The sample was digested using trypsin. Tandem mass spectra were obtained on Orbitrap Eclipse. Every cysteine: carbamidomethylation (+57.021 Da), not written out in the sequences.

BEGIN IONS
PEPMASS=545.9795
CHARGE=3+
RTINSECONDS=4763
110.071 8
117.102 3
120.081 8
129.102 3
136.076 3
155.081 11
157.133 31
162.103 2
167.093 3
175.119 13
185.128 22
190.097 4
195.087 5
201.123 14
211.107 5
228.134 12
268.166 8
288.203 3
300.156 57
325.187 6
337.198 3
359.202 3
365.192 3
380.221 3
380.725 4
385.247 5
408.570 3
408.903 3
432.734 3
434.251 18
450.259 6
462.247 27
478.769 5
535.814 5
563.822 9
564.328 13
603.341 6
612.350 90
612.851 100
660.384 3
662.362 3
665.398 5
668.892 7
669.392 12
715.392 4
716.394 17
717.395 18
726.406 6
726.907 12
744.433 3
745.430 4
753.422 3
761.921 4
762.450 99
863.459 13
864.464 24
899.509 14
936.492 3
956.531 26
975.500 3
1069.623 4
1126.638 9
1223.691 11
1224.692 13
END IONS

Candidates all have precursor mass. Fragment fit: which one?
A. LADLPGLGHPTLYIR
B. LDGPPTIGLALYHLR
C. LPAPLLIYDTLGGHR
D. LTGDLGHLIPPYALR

Chosen: A (LADLPGLGHPTLYIR). Matched b and y ions per candidate: 18 for A, 3 for B, 2 for C and 3 for D.

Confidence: firm
What each peak is:
immonium H: 110.071
immonium Y: 136.076
internal PG: 155.081
a2: 157.133
internal GH-28: 167.093
y1: 175.119
b2: 185.128
internal GH: 195.087
internal GLG: 228.134
internal LPG: 268.166
y2: 288.203
b3: 300.156
internal PGLG: 325.187
internal GLGH: 365.192
y7(2+): 450.259
internal PGLGH: 462.247
y8(2+): 478.769
y10(2+): 563.822
y11-18(2+): 603.341
y11(2+): 612.350
y11(2+) isotope: 612.851
y5: 665.398
y12(2+): 668.892
y13-18(2+): 717.395
y13(2+): 726.406
y6-17: 745.430
y14(2+): 761.921
y6: 762.450
y7: 899.509
y8: 956.531
y9: 1069.623
y10: 1126.638
y11: 1223.691
y11 isotope: 1224.692